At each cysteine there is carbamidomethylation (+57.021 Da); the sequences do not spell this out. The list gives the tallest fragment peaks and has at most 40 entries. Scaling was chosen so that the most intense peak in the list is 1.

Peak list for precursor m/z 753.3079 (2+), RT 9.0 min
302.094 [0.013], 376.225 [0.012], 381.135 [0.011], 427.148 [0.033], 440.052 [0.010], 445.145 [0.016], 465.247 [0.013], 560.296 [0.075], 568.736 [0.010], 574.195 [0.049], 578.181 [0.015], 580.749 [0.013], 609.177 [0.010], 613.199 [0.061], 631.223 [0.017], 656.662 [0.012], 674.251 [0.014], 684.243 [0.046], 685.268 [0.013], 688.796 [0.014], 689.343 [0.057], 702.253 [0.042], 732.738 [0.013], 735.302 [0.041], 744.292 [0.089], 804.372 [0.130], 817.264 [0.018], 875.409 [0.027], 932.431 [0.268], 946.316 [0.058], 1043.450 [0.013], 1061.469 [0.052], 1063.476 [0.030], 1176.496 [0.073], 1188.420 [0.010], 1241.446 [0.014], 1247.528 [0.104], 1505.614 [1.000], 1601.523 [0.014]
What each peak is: y4 376.225; y6 +PS 560.296; y7 +E 689.343; y8 +D 804.372; y9 +A 875.409; y10 +G 932.431; y11 +E 1061.469; y12 +D 1176.496; y13 +A 1247.528; y14++ +E 688.796; b5 574.195; b6 +G 631.223; b7 +A 702.253; b9 +DE 946.316; y11-H2O 1043.450; b4-H2O 427.148; b6-H2O 613.199; b7-H2O 684.243; parent 1505.614
Candidate: EEADEGADEPSGATK (confidence 99%)
Modifications: none
Molecular formula: C59H92N16O30
Calculated monoisotopic mass: 1504.6165 Da
Cleavages seen: 10 of 14
Protein match: RanBD1 domain-containing protein (PDIGIT_LOCUS5797, A0A9W4XTZ3)
Position in protein: 82-96

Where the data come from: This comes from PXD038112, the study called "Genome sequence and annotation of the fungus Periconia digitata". The sample originates from Periconia digitata. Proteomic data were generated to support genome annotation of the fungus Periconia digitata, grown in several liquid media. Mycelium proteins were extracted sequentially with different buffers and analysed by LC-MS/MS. The protease used was trypsin. The mass spectrometer used for acquisition was timsTOF Pro.